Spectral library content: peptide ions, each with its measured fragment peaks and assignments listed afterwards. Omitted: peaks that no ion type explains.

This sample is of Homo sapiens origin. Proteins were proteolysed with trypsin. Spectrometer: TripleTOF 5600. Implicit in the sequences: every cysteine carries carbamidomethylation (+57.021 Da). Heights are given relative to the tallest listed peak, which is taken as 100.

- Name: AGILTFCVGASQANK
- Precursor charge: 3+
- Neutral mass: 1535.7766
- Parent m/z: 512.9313
idx | Mass | Intensity | ion
----- | ----- | ----- | -----
1 | 86.099 | 42.6 | immonium L/I
2 | 101.072 | 7.7 | a2
3 | 133.045 | 9.0 | immonium C(cam)
4 | 242.151 | 13.3 | b3
5 | 261.161 | 7.7 | y2
6 | 332.194 | 17.3 | y3
7 | 438.272 | 11.6 | b5-H2O
8 | 456.280 | 14.6 | b5
9 | 547.277 | 26.5 | y5
10 | 618.323 | 18.7 | y6
11 | 675.332 | 100.0 | y7
12 | 763.374 | 11.5 | b7
13 | 774.421 | 36.0 | y8
14 | 919.482 | 7.7 | b9
Chance of being right: 0.99